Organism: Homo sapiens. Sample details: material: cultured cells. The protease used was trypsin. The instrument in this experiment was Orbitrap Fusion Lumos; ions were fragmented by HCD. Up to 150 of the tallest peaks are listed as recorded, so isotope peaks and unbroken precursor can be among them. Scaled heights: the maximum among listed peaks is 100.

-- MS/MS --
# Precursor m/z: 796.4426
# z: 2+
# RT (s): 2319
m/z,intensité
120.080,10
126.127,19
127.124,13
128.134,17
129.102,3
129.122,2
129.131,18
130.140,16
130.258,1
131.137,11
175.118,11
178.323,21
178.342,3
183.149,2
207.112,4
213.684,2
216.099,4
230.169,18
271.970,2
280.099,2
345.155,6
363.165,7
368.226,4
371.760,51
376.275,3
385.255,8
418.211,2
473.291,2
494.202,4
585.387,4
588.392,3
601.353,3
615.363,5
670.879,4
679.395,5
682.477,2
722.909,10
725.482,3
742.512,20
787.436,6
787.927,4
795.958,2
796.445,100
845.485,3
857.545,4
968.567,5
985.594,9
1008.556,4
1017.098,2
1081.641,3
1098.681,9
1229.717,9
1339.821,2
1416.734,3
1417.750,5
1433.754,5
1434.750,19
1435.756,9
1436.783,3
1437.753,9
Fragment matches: 175.118 = y1 +R, 385.255 = y3 +PL, 742.512 = y4 +K(+229.16), 857.545 = y5 +D, 985.594 = y6 +Q, 1098.681 = y7 +L, 1229.717 = y8 +M, 615.363 = y8²⁺, 679.395 = y9²⁺ +Q, 722.909 = y10²⁺ +S, 363.165 = b3 +FSQ, 494.202 = b4 +M, 1417.750 = b10, 368.226 = y3-NH3, 725.482 = y4-NH3, 968.567 = y6-NH3, 1081.641 = y7-NH3, 670.879 = y9-NH3²⁺, 345.155 = b3-H2O, 207.112 = a2, 787.436 = parent-H2O²⁺, 787.927 = parent-NH3²⁺, 796.445 = parent²⁺, 216.099 = int(SQ), 473.291 = int(DK(+229.16)), 601.353 = int(QDK(+229.16)), 120.080 = Imm-F, 230.169 = intact tag, 126.127 = tag reporter, 127.124 = tag reporter, 128.134 = tag reporter, 129.131 = tag reporter, 130.140 = tag reporter, 131.137 = tag reporter
Putative peptide: FSQMLQDK(+229.16)PLR
Estimated confidence: high, 99%
Molecular formula: C68[13C]4H119N18[15N]O19S
Calculated mass: 1590.8755 Da
Precursor mass error: -3.0 ppm
Protein's organism: Homo sapiens
Measured neutral mass: 1590.871 Da